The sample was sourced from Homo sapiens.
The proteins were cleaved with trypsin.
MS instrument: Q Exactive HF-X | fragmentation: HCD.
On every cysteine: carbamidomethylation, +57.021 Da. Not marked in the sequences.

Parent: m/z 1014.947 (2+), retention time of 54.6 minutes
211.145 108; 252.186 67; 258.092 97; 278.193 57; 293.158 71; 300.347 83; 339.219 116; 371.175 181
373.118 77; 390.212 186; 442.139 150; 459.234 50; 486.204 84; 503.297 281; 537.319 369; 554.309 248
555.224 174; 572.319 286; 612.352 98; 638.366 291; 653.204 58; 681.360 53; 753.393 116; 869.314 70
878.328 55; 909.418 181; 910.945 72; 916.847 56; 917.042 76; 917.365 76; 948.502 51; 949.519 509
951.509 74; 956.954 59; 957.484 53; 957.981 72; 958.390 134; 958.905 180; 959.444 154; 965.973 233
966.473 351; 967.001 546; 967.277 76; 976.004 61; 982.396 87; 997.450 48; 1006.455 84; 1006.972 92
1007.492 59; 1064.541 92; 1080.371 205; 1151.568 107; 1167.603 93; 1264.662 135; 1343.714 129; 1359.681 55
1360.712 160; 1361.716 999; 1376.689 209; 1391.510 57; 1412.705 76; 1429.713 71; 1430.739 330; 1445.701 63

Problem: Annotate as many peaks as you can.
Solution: [(211.145, "b2"), (252.186, "y2"), (339.219, "y3"), (371.175, "b3"), (373.118, "internal PCD"), (486.204, "b4"), (537.319, "y5"), (555.224, "b5-H3PO4"), (638.366, "y6"), (653.204, "b5"), (753.393, "y7"), (878.328, "b7"), (909.418, "y17-H3PO4^2+"), (949.519, "y9"), (958.390, "y17^2+"), (982.396, "b9-H3PO4"), (1064.541, "y10"), (1080.371, "b9"), (1151.568, "y11"), (1359.681, "y13-NH3"), (1376.689, "y13"), (1391.510, "b12"), (1445.701, "y14-H3PO4")]

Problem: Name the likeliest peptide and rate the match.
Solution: IPCDS[+79.9663]PQSDPVDTPTSTK[+4.0251], 0.99

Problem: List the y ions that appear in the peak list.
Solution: y2, y3, y5, y6, y7, y9, y10, y11, y13 and y17.

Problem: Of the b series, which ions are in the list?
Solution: b2, b3, b4, b5, b7, b9 and b12.

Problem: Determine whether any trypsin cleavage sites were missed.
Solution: None present.